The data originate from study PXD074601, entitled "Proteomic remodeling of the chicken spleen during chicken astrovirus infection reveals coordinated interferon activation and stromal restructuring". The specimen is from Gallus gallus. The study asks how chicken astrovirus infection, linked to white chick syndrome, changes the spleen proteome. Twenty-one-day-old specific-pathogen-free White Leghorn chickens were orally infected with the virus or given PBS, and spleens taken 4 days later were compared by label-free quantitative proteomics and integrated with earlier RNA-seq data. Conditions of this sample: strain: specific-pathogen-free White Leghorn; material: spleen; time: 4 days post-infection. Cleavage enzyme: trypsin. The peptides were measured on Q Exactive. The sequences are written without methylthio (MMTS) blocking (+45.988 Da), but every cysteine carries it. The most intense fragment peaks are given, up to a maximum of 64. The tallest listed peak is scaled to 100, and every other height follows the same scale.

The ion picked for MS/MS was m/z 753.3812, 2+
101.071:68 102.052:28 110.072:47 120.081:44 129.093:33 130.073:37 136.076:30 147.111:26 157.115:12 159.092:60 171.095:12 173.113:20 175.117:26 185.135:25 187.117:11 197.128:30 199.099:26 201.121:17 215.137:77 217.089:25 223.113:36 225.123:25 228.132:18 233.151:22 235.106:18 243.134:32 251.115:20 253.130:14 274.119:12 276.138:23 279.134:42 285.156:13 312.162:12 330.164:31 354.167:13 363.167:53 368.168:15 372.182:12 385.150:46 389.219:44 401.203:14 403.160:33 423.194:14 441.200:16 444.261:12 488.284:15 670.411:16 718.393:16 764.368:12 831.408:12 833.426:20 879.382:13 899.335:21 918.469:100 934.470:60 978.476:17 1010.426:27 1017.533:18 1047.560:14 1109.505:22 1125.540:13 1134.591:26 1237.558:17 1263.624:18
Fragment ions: 147.111: y1+; 718.393: y6+; 833.426: y7+; 934.470: y8+; 1047.560: y9+; 1134.591: y10+; 1263.624: y11+; 243.134: b2+; 372.182: b3+; 225.123: b2-H2O+; 354.167: b3-H2O+; 441.200: b4-H2O+; 215.137: a2+; 330.164: int LES
Top candidate: ELESITDVEELTK
Posterior probability: 99%
Mods: none
Formula: C64H108N14O27
Calculated monoisotopic mass: 1504.7508 Da
Mass error: -2.0 ppm
Protein: Smoothelin (SMTN, A0A8V0ZU10)
Location: 89-101
Observed mass: 1504.748 Da
Stretches of unproven order: E1-L2, V8-T12